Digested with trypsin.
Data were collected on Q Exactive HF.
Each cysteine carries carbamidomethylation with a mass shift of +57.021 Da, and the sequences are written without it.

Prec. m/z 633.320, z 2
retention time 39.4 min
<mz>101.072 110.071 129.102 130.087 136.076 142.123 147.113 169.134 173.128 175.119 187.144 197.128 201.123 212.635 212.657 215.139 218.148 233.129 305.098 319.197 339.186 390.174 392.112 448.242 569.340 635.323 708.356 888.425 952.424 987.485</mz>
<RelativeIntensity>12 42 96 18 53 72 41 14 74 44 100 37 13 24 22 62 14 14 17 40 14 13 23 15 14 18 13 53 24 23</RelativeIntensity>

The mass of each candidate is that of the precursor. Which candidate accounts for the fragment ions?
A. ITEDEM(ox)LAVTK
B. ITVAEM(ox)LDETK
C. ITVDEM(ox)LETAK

C; ITVDEM(ox)LETAK.

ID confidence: near certain, 99%
Peaks accounted for: a2 at 187.144 | y1-18 at 129.102 | b2 at 215.139 | y8-64 at 888.425 | y1 at 147.113 | y3 at 319.197 | b2-18 at 197.128 | y8 at 952.424 | DEM(ox) internal at 392.112 | y1-17 at 130.087 | y4 at 448.242 | y2 at 218.148 | y6 at 708.356 | y2-17 at 201.123